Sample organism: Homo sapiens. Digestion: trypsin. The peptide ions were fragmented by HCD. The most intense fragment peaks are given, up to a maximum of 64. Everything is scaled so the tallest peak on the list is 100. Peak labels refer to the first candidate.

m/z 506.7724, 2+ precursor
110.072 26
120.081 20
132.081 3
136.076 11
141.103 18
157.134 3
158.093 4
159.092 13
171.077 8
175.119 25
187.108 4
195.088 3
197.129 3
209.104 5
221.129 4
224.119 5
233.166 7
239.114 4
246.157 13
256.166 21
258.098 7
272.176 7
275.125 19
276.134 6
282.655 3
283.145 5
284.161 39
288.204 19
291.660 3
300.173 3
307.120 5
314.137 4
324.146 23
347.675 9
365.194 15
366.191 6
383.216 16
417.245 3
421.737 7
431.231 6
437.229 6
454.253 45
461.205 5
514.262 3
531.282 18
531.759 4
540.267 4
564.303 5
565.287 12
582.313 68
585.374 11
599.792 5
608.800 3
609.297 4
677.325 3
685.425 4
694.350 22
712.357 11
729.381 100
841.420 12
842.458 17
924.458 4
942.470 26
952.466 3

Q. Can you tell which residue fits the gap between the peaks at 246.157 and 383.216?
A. Gap of 137.059 observed, consistent with residue mass 137.059 for histidine (H).

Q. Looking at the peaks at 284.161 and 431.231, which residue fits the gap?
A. The peaks are 147.070 apart, matching phenylalanine (F) with residue mass 147.068.

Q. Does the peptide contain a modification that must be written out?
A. Yes, namely acetylation on the N-terminus.

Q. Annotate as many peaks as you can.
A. 110.072 = Imm-H, 120.081 = Imm-F, 158.093 = y1-NH3, 171.077 = b2, 175.119 = y1, 209.104 = internal AH, 246.157 = y2, 256.166 = a3, 276.134 = internal FQ, 283.145 = y5-NH3++, 284.161 = b3, 291.660 = y5++, 365.194 = y6++, 366.191 = y3-NH3, 383.216 = y3, 421.737 = y7++, 431.231 = b4, 437.229 = y4-NH3, 454.253 = y4, 565.287 = y5-NH3, 582.313 = y5, 712.357 = y6-NH3, 729.381 = y6, 842.458 = y7

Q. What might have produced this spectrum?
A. (ac)-GALFQAHAR
Est. probability: 0.99
Alternatives: none

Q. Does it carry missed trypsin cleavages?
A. No missed sites.

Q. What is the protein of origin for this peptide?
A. Acyl-coenzyme A thioesterase 1 (ACOT1, Q86TX2), residues 43 to 51; it is shared, with other genes numbering 1.

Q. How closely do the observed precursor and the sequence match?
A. Error in ppm: +5.2 (calculated m/z 506.7698).